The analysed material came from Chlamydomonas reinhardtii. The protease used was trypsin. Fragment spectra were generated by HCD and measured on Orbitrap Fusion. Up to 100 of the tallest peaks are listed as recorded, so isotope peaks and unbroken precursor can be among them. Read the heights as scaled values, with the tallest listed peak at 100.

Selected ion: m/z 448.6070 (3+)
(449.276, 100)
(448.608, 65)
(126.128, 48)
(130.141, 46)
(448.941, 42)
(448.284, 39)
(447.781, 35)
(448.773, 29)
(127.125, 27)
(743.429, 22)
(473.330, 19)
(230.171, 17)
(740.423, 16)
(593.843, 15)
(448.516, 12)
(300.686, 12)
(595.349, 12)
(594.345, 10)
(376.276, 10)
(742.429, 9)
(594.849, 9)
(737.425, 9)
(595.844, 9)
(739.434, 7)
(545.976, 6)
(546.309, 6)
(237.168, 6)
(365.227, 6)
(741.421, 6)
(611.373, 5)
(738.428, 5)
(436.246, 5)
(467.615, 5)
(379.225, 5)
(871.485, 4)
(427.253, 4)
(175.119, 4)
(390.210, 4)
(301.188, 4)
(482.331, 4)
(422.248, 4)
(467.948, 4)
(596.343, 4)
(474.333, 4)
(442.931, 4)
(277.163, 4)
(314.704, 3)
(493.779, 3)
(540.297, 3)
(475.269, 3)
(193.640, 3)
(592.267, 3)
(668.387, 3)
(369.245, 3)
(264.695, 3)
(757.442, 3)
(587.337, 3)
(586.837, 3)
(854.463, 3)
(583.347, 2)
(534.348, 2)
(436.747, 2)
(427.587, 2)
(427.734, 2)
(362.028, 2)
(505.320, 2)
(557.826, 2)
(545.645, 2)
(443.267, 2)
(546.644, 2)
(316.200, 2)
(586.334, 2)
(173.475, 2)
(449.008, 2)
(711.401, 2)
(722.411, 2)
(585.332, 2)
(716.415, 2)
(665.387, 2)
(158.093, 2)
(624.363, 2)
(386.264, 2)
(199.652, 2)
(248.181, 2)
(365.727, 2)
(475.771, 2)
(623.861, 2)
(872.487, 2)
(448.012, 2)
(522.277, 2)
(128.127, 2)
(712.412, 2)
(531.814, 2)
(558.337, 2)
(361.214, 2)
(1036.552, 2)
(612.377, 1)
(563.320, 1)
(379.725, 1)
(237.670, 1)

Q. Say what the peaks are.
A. [(448.608, "precursor+++"), (126.128, "tag reporter"), (130.141, "tag reporter"), (448.941, "precursor+++ M+1"), (127.125, "tag reporter"), (473.330, "y2+"), (230.171, "whole tag"), (376.276, "y1+"), (739.434, "b4-H2O+"), (237.168, "y2++"), (611.373, "b3-NH3+"), (436.246, "b5++"), (379.225, "b4++"), (871.485, "b5+"), (482.331, "b2-NH3+"), (474.333, "y2+ M+1"), (442.931, "precursor-NH3+++"), (314.704, "b3++"), (193.640, "b1++"), (757.442, "b4+"), (854.463, "b5-NH3+"), (436.747, "b5++ M+1"), (427.734, "b5-NH3++"), (443.267, "precursor-NH3+++ M+1"), (716.415, "y4+"), (872.487, "b5+ M+1"), (128.127, "tag reporter"), (612.377, "b3-NH3+ M+1"), (379.725, "b4++ M+1"), (237.670, "y2++ M+1")]

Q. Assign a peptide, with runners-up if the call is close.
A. [TMT6plex]-RLEENPK[TMT6plex]
Match confidence: high, 95%

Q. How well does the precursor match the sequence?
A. A theoretical m/z of 448.6064 puts the error at +1.3 ppm.